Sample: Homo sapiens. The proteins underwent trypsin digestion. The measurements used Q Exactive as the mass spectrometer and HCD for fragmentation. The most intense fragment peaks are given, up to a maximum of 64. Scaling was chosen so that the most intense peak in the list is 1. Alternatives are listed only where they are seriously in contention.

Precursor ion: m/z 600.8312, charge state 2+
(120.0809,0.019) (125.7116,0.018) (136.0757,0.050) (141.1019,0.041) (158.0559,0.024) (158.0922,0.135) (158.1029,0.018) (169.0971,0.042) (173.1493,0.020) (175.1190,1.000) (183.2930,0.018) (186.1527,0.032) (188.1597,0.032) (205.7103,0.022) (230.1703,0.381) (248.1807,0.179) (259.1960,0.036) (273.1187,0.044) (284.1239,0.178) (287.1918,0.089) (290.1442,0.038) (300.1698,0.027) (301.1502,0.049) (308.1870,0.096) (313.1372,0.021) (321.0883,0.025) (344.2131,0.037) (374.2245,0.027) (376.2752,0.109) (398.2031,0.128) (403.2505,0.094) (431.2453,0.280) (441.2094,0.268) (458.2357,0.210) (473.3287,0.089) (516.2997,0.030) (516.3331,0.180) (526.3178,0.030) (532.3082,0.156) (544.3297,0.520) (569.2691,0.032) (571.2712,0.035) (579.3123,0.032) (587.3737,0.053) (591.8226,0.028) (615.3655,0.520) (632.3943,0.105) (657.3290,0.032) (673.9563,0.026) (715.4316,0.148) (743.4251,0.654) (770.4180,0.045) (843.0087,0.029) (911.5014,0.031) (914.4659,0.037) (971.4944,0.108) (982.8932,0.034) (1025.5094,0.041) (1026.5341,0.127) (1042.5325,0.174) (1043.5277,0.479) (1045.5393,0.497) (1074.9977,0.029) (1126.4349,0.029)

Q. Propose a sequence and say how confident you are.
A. [TMT6plex]-GGSLAQPADR
Conf.: secure

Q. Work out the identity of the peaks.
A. 175.1190 = y1; 743.4251 = b6; 544.3297 = b4; 615.3655 = b5; 230.1703 = intact tag; 431.2453 = b3; 441.2094 = y4-NH3; 458.2357 = y4; 516.3331 = a4; 284.1239 = int PAD; 715.4316 = a6; 158.0922 = y1-NH3; 1026.5341 = b9; 403.2505 = a3; 287.1918 = b1; 587.3737 = a5; 770.4180 = y7; 273.1187 = y2-NH3; 169.0971 = int PA; 141.1019 = int PA-CO; 290.1442 = y2; 914.4659 = y9; 344.2131 = b2; 259.1960 = a1; 657.3290 = y6; 569.2691 = y5-NH3; 526.3178 = b4-H2O; 591.8226 = precursor-H2O++